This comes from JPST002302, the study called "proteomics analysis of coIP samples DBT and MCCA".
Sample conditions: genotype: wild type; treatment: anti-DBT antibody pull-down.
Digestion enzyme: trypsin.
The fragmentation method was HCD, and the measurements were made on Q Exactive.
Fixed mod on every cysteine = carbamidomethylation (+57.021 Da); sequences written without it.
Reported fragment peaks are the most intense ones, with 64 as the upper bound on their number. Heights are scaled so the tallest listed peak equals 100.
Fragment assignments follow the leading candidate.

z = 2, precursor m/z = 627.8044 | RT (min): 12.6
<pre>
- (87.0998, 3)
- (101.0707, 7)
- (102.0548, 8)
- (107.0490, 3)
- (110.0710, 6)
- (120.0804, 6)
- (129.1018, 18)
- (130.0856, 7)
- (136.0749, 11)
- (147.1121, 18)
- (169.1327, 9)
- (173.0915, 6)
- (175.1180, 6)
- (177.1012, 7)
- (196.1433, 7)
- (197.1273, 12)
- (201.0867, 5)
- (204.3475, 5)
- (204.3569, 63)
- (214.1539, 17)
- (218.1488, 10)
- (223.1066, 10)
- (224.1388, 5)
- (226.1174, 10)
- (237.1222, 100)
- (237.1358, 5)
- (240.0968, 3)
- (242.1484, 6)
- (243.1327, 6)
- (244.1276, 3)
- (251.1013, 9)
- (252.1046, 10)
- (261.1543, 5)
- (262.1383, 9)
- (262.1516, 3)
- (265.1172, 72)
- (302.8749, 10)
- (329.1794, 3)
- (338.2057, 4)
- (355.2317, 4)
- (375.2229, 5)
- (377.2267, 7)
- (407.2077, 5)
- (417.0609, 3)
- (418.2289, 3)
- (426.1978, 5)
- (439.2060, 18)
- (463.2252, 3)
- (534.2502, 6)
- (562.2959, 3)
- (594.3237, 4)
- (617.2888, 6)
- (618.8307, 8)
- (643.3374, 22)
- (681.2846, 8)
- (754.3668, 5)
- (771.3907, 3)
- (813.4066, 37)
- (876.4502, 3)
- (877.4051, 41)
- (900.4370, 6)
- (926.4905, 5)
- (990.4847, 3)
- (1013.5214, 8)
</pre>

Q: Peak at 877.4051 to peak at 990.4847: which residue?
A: Gap of 113.0796 observed, consistent with residue mass 113.0841 for leucine or isoleucine (L/I).

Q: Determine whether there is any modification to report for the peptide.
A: Affirmative: oxidation on M6.

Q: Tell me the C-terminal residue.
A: It is lysine (K).

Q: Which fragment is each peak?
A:
102.0548: imm E
129.1018: y1-H2O
130.0856: y1-NH3
136.0749: imm Y
147.1121: y1
169.1327: int. PV-CO
197.1273: int. PV
237.1222: a2
244.1276: y2-NH3
261.1543: y2
265.1172: b2
407.2077: y8-CH4SO^2
439.2060: y8^2
534.2502: y5
617.2888: y6-CH4SO
681.2846: y6
813.4066: y8-CH4SO
877.4051: y8
926.4905: y9-CH4SO
990.4847: y9

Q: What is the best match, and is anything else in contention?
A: TYIPVM[Oxidation]SGENK (very high)

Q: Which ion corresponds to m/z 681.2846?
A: m/z 681.2846 is assigned as y6, that is, the last 6 residues (MSGENK), charge 1+.

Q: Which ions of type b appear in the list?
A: b2.